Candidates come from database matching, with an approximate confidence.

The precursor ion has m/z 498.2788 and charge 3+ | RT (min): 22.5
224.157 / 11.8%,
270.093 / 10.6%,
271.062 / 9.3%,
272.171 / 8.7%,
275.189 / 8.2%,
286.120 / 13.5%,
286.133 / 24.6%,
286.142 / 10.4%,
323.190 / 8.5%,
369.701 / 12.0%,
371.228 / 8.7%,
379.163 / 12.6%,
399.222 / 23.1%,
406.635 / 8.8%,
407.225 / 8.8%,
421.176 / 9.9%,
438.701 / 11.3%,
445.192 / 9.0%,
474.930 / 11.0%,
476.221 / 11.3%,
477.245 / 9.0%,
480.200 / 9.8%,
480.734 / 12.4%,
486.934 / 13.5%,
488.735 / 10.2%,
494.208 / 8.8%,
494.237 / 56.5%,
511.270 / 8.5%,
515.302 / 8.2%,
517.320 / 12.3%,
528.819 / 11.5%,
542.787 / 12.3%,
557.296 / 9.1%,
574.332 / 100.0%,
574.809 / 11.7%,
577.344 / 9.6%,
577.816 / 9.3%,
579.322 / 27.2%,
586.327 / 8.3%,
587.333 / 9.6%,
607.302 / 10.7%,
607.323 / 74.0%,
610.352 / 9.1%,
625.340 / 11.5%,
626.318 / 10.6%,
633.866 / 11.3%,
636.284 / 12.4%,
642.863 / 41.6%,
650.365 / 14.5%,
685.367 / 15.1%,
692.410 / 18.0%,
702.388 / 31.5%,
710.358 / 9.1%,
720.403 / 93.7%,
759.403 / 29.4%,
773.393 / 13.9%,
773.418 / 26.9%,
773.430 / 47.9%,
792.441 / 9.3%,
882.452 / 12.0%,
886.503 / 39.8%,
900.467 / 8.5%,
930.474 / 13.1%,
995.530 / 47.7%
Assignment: AHIDGLIAQGKDVR, 99%
Elemental formula: C64H109N21O20 | Precursor error: -0.8 ppm | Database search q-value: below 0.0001 | Protein's organism: Caulobacter vibrioides | Order not shown by the fragments: A1-H2, G10-R14
Peak identities: 286.14 (internal-IDG), 399.22 (internal-IDGL), 476.22 (b5-H2O), 494.24 (b5), 528.82 (y10(2+)), 557.30 (y5-NH3), 574.33 (y5), 577.82 (y11-NH3(2+)), 579.32 (a6), 586.33 (y11(2+)), 607.32 (b6), 633.87 (y12-H2O(2+)), 642.86 (y12(2+)), 685.37 (y6-NH3), 692.41 (a7), 702.39 (y6), 720.40 (b7), 773.43 (y7), 886.50 (y8)

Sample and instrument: The sample was obtained from Caulobacter vibrioides NA1000. Recorded for this sample: strain: NA1000; medium: PYE. The protease here was trypsin. Instrument | timsTOF Pro.